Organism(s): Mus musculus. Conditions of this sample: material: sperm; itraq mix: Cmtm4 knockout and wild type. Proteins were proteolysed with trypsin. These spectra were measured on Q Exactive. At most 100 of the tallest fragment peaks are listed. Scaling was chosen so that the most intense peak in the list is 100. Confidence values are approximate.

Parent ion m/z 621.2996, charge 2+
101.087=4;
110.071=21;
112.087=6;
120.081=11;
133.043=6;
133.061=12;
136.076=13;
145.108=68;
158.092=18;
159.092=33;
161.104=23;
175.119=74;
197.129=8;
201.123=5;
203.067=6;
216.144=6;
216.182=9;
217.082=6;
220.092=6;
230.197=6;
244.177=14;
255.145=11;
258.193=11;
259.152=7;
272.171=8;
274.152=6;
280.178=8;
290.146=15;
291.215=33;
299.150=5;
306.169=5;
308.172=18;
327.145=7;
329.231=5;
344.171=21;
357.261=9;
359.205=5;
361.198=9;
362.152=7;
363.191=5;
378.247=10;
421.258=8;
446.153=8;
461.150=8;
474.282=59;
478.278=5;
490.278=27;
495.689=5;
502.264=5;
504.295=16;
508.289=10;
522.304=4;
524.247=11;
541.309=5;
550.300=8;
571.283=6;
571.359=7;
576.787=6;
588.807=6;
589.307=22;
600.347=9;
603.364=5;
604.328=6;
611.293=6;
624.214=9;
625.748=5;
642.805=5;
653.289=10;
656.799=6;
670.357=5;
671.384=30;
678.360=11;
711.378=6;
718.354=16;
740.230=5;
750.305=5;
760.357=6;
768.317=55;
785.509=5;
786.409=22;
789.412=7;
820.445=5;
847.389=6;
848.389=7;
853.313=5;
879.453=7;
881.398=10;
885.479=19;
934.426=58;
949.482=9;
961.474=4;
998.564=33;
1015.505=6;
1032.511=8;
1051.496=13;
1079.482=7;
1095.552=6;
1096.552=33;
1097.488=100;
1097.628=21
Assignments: 112.087 (immonium R-NH3) | 136.076 (immonium Y) | 145.108 (tag ion) | 158.092 (y1-NH3) | 159.092 (immonium W) | 175.119 (y1) | 280.178 (a1) | 308.172 (b1) | 344.171 (y2-NH3) | 361.198 (y2) | 461.150 (int(SEED)) | 474.282 (y3) | 524.247 (b3) | 589.307 (y4) | 653.289 (b4) | 718.354 (y5) | 750.305 (b5-H2O) | 768.317 (b5) | 847.389 (y6) | 881.398 (b6) | 934.426 (y7)
Ranking:
- [+144.1021]-YSEEDIWR - near certain
Elemental formula: C53[13C]3H80N13[15N]O18; Intensity explained: 38%; Cleavages seen: 7 of 7; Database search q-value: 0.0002; Protein match: ATP-binding cassette sub-family C member 3 (Abcc3, B2RX12); Species: Mus musculus